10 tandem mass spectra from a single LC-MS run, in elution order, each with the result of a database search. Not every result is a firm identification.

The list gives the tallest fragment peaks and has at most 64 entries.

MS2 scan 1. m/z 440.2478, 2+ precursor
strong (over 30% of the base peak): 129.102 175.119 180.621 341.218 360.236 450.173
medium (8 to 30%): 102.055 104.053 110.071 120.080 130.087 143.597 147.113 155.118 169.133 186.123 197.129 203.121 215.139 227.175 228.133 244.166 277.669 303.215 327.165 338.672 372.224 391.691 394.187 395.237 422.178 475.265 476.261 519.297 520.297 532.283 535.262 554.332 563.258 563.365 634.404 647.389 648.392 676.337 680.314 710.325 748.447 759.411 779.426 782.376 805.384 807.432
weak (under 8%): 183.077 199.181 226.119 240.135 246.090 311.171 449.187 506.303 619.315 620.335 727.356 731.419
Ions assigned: 147.11 = y1+, 303.22 = y2+, 563.37 = y4+, 634.40 = y5+, 748.45 = y6+, 246.09 = b2+, 129.10 = y1-H2O+, 130.09 = y1-NH3+, 731.42 = y6-NH3+, 104.05 = imm(M), 120.08 = imm(F)
Peptide matches:
1. MNAFIRK (0.90)
Backbone bonds with an ion: 5 of 6 | Source protein: Peptidase M16 domain protein (Amuc_1312, B2URQ1) | Residues: 815-821 | Order taken from the database: F4-I5

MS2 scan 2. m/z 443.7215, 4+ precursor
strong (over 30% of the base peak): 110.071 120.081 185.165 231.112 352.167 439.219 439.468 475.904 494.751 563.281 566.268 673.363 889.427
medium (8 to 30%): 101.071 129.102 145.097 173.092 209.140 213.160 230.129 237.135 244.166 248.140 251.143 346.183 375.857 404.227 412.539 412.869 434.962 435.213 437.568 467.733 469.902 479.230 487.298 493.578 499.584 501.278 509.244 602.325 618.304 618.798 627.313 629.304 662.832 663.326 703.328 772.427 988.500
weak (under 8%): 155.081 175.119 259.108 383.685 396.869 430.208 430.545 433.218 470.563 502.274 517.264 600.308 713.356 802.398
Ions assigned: 175.12 = y1+, 346.18 = y3+, 509.24 = y4+, 566.27 = y5+, 703.33 = y6+, 352.17 = y6++, 802.40 = y7+, 889.43 = y8+, 988.50 = y9+, 494.75 = y9++, 563.28 = y10++, 375.86 = y10+++, 627.31 = y11++, 662.83 = y12++, 713.36 = y13++, 475.90 = y13+++, 499.58 = y14+++, 618.30 = y11-H2O++, 618.80 = y11-NH3++, 259.11 = b2-NH3+, 430.21 = b4-H2O+, 629.30 = b6-H2O+, 383.69 = b7-H2O++, 433.22 = b8-H2O++, 101.07 = a1+, 248.14 = a2+, 439.22 = parent-H2O++++, 439.47 = parent-NH3++++, 145.10 = int. AT-CO, 155.08 = int. AT-H2O, 173.09 = int. AT, 209.14 = int. HV-CO, 237.14 = int. HV, 110.07 = imm(H), 120.08 = imm(F)
Peptide matches:
1. QFATAQHVSVHGYNGR (0.99)
Backbone bonds with an ion: 13 of 15 | Source protein: Uncharacterized protein (Amuc_1656, B2UM31) | Residues: 52-67 | Order taken from the database: Q1-F2, N14-G15
Probable second peptide in the scan: LVADNVVR (2+, m/z 443.26): 213.16 = b2+, 487.30 = y4+, 602.33 = y5+, 673.36 = y6+, 772.43 = y7+

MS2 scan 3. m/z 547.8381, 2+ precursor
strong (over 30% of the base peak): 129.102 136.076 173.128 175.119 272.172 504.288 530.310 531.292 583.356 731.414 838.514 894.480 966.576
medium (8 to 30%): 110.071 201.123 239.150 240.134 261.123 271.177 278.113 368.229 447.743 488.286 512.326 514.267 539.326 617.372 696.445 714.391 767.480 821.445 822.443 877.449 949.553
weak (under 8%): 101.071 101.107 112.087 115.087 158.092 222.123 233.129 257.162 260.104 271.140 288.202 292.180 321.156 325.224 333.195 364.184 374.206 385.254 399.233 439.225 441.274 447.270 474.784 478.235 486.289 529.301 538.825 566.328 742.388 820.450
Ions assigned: 175.12 = y1+, 583.36 = y5+, 292.18 = y5++, 696.45 = y6+, 767.48 = y7+, 838.51 = y8+, 966.58 = y9+, 257.16 = b2+, 399.23 = b4+, 512.33 = b5+, 158.09 = y1-NH3+, 566.33 = y5-NH3+, 949.55 = y9-NH3+, 474.78 = y9-H2O++, 239.15 = b2-H2O+, 240.13 = b2-NH3+, 101.11 = a1+, 538.83 = parent-H2O++, 539.33 = parent-NH3++, 271.14 = int. QAA, 101.07 = imm(Q), 112.09 = imm(R-NH3)
Peptide matches:
1. KQAALPPLTR (0.98)
Backbone bonds with an ion: 6 of 9 | Source protein: Uncharacterized protein (Amuc_0793, B2UQ92) | Residues: 203-212 | Order taken from the database: P6-T9

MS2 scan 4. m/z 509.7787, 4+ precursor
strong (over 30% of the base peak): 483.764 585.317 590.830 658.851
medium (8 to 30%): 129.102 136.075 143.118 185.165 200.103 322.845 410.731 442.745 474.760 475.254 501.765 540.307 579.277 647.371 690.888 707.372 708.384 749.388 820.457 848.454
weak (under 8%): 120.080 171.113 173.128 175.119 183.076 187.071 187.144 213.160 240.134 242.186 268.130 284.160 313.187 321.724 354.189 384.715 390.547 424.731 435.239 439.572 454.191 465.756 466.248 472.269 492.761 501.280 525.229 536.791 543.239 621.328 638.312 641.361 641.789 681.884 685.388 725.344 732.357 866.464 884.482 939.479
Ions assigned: 175.12 = y1+, 384.72 = y7++, 435.24 = y8++, 483.76 = y9++, 322.85 = y9+++, 540.31 = y10++, 590.83 = y11++, 647.37 = y12++, 690.89 = y13++, 187.07 = b2+, 543.24 = b6+, 621.33 = b19+++, 474.76 = y9-H2O++, 475.25 = y9-NH3++, 681.88 = y13-H2O++, 268.13 = b3-H2O+, 454.19 = b5-H2O+, 525.23 = b6-H2O+, 638.31 = b7-H2O+, 725.34 = b8-H2O+, 939.48 = b10-H2O+
Peptide matches:
1. EGVADALSLTIPTGSGVHRR (0.99)
Backbone bonds with an ion: 10 of 19 | Source protein: Meso-diaminopimelate D-dehydrogenase (Amuc_0581, B2UPE1) | Residues: 156-175 | Order taken from the database: E1-G2, V3-A6, G14-R19

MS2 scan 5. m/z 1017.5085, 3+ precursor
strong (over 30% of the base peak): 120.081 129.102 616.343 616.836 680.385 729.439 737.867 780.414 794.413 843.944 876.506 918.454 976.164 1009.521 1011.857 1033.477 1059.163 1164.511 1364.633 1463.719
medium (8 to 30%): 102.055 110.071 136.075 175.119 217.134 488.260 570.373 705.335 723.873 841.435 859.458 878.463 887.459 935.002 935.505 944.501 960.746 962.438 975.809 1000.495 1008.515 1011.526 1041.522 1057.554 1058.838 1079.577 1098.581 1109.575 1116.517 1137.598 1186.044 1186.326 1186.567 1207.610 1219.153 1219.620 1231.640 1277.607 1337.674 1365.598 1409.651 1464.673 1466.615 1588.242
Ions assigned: 175.12 = y1+, 962.44 = y8+, 1033.48 = y9+, 1164.51 = y10+, 1277.61 = y11+, 1364.63 = y12+, 1463.72 = y13+, 1041.52 = b9+, 1337.67 = b13+, 737.87 = b14++, 794.41 = b15++, 843.94 = b16++, 887.46 = b17++, 1009.52 = b19++, 878.46 = b17-H2O++, 935.00 = b18-H2O++, 935.51 = b18-NH3++, 129.10 = a2+, 102.06 = imm(E), 110.07 = imm(H)
Peptide matches:
1. GVKGNRENWPGAAHLVSIMAQMDDNIAR (0.90)
Backbone bonds with an ion: 10 of 27 | Source protein: Uncharacterized protein (Amuc_0126, B2ULS6) | Residues: 390-417 | Order taken from the database: G1-W9, P10-A13, Q21-A27

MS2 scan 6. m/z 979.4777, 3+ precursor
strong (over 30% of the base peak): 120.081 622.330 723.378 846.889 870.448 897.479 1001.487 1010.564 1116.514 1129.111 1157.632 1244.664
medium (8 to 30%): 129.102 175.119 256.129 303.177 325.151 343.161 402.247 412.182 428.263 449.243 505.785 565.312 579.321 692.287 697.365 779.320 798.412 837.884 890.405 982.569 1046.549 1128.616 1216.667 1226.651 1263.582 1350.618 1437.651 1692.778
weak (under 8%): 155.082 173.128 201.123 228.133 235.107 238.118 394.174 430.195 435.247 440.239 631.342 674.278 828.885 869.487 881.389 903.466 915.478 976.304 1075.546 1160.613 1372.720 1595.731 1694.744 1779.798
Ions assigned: 175.12 = y1+, 303.18 = y2+, 402.25 = y3+, 565.31 = y4+, 622.33 = y5+, 723.38 = y6+, 870.45 = y7+, 1001.49 = y8+, 1116.51 = y9+, 1263.58 = y10+, 1350.62 = y11+, 1437.65 = y12+, 1595.73 = y14+, 1692.78 = y15+, 846.89 = y15++, 1779.80 = y16+, 890.41 = y16++, 201.12 = b2+, 428.26 = b4+, 697.37 = b7+, 798.41 = b8+, 897.48 = b9+, 449.24 = b9++, 1010.56 = b10+, 505.79 = b10++, 1157.63 = b11+, 579.32 = b11++, 1244.66 = b12+, 837.88 = y15-H2O++, 440.24 = b9-H2O++, 1226.65 = b12-H2O+, 173.13 = a2+, 869.49 = a9+, 982.57 = a10+, 1216.67 = a12+, 155.08 = int. PG, 228.13 = int. VQ, 235.11 = int. FS, 238.12 = int. PGT-H2O, 256.13 = int. PGT, 343.16 = int. SPGT, 430.20 = int. PGTSS, 120.08 = imm(F)
Peptide matches:
1. SLARPGDTVLFSPGTSSFDMFTGYVQR (0.99)
Backbone bonds with an ion: 21 of 26 | Source protein: UDP-N-acetylmuramoylalanine--D-glutamate ligase (murD, B2UPV8) | Residues: 395-421 | Order taken from the database: S1-L2, A3-R4, P5-D7, G14-T15

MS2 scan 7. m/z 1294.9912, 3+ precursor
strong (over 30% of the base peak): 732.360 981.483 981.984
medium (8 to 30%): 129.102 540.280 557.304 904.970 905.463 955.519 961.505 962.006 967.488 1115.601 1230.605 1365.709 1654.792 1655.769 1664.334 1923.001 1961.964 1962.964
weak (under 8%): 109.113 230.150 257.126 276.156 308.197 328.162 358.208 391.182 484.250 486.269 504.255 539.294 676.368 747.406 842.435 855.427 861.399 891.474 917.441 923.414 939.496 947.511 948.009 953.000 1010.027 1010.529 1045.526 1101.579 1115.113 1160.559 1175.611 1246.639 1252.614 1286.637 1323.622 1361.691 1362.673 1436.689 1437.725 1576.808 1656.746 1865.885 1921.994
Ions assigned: 276.16 = y2+, 391.18 = y3+, 732.36 = y6+, 861.40 = y7+, 1045.53 = y9+, 1160.56 = y10+, 1323.62 = y11+, 1654.79 = y14+, 1961.96 = y17+, 981.48 = y17++, 230.15 = b2+, 358.21 = b3+, 486.27 = b4+, 557.30 = b5+, 842.44 = b8+, 955.52 = b9+, 1175.61 = b11+, 1246.64 = b12+, 1361.69 = b13+, 855.43 = b16++, 904.97 = b17++, 1921.99 = b18+, 961.51 = b18++, 1010.03 = b19++, 1115.11 = b21++, 129.10 = y1-H2O+, 539.29 = b5-H2O+, 540.28 = b5-NH3+, 953.00 = b18-NH3++, 257.13 = int. QQ, 308.20 = int. LPP, 328.16 = int. QQA, 905.46 = b17++ isotope, 962.01 = b18++ isotope, 981.98 = y17++ isotope, 1010.53 = b19++ isotope, 1923.00 = b18+ isotope, 1962.96 = y17+ isotope
Peptide matches:
1. TKQQAPSTIGYADGKYVLPPLPYAYDALEPMLDEK (0.99)
Backbone bonds with an ion: 21 of 34 | Source protein: Superoxide dismutase (Amuc_1592, B2ULM5) | Residues: 2-36 | Order taken from the database: T1-K2, P6-T8, G10-Y11, G14-Y16, P20-L21, P22-A24, A27-L28, P30-L32, E34-K35

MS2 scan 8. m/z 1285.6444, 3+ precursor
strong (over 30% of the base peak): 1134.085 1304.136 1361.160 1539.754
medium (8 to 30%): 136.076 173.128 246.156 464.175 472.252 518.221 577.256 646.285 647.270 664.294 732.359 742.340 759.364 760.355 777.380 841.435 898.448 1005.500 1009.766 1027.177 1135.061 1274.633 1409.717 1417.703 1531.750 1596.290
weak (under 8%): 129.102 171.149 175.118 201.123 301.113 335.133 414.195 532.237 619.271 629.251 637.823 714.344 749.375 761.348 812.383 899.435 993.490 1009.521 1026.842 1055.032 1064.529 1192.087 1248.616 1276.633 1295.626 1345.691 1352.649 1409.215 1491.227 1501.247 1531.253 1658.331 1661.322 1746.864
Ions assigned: 175.12 = y1+, 246.16 = y2+, 1064.53 = y9+, 841.44 = y15++, 898.45 = y16++, 1005.50 = y18++, 1055.03 = y19++, 1134.09 = y21++, 1304.14 = y24++, 1361.16 = y25++, 1417.70 = y26++, 1491.23 = y27++, 1539.75 = y28++, 1596.29 = y29++, 201.12 = b2+, 664.29 = b6+, 777.38 = b7+, 1248.62 = b11+, 1345.69 = b12+, 1746.86 = b16+, 1295.63 = y24-NH3++, 1352.65 = y25-NH3++, 1409.22 = y26-NH3++, 1531.25 = y28-NH3++, 518.22 = b5-NH3+, 646.29 = b6-H2O+, 647.27 = b6-NH3+, 759.36 = b7-H2O+, 760.36 = b7-NH3+, 173.13 = a2+, 749.38 = a7+, 301.11 = int. GNE, 335.13 = int. YGN, 414.20 = int. GNEL, 464.18 = int. YGNE, 472.25 = int. PFLN, 136.08 = imm(Y), 1409.72 = y26-NH3++ isotope, 1531.75 = y28-NH3++ isotope
Peptide matches:
1. SLYGNELPFLNPQDGTVTINGTTLNMGSFREIEAR (0.45)
2. SLYGNEIPFLNPQDGTVTINGTTLNMGSFREIEAR (0.45)

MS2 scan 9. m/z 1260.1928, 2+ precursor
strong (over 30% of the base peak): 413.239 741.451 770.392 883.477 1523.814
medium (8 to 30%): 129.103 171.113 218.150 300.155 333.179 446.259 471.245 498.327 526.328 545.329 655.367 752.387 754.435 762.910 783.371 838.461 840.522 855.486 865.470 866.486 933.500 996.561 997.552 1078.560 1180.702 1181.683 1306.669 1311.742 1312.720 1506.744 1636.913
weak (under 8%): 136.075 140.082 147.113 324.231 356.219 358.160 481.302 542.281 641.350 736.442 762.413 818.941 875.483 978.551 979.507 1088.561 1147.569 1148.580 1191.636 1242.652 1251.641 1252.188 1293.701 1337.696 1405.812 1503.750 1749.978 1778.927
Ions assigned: 147.11 = y1+, 218.15 = y2+, 333.18 = y3+, 446.26 = y4+, 545.33 = y5+, 741.45 = y7+, 840.52 = y8+, 1180.70 = y11+, 1311.74 = y12+, 1523.81 = y14+, 762.41 = y14++, 1636.91 = y15+, 1749.98 = y16+, 171.11 = b2+, 300.16 = b3+, 413.24 = b4+, 526.33 = b5+, 655.37 = b6+, 770.39 = b7+, 883.48 = b8+, 996.56 = b9+, 1778.93 = b16+, 129.10 = y1-H2O+, 866.49 = y16-H2O++, 752.39 = b7-H2O+, 865.47 = b8-H2O+, 978.55 = b9-H2O+, 979.51 = b18-NH3++, 498.33 = a5+, 855.49 = a8+, 324.23 = int. LLP, 356.22 = int. LEI, 358.16 = int. LED, 471.25 = int. ILED
Peptide matches:
1. GLEILEDLLPDMPKDVPVVLDAK (0.99)
Backbone bonds with an ion: 17 of 22 | Source protein: Orotidine-5'-phosphate decarboxylase (Amuc_1223, B2URG3) | Residues: 71-93 | Order taken from the database: G1-L2, P10-D11, P13-D15, P17-V18

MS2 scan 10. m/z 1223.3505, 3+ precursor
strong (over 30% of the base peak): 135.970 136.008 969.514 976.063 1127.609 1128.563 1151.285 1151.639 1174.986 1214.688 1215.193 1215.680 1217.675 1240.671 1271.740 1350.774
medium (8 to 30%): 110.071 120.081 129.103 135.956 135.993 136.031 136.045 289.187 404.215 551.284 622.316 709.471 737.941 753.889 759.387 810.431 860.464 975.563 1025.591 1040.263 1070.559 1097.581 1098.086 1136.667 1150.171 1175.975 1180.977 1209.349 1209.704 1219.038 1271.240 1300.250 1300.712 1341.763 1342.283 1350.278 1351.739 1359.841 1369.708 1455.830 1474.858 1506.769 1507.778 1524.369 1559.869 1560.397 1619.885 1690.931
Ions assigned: 289.19 = y3+, 404.22 = y4+, 551.28 = y5+, 622.32 = y6+, 759.39 = y7+, 969.51 = y9+, 1070.56 = y10+, 1240.67 = y12+, 1369.71 = y13+, 1506.77 = y14+, 753.89 = y14++, 810.43 = y15++, 1097.58 = y20++, 709.47 = b7+, 1359.84 = b13+, 1474.86 = b14+, 737.94 = b14++, 975.56 = b18++, 1150.17 = b21++, 1214.69 = b22++, 1271.24 = b23++, 1350.28 = b25++, 129.10 = y1-H2O+, 1341.76 = b25-NH3++, 1217.68 = parent-NH3+++, 110.07 = imm(H), 120.08 = imm(F), 976.06 = b18++ isotope, 1098.09 = y20++ isotope, 1215.19 = b22++ isotope, 1271.74 = b23++ isotope, 1507.78 = y14+ isotope
Peptide matches:
1. LVAVGLRPINNIVDITNFVLHELGTPLHAFDAAK (0.90)
Backbone bonds with an ion: 16 of 33 | Source protein: Phenylalanine--tRNA ligase beta subunit (pheT, B2UP38) | Residues: 238-271 | Order taken from the database: L1-R7, P8-V13, I15-F18, P26-L27, A32-K34

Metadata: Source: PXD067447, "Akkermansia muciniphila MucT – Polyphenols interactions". Organism(s): Akkermansia muciniphila ATCC BAA-835. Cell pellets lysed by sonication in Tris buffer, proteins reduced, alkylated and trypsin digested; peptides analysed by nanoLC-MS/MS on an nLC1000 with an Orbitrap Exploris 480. The sample: strain: MucT (ATCC BAA-835); material: cells; medium: basal medium; treatment: vehicle control; time: 21 h. Proteins were proteolysed with trypsin. Spectra were acquired by HCD fragmentation; the instrument was Orbitrap Exploris 480.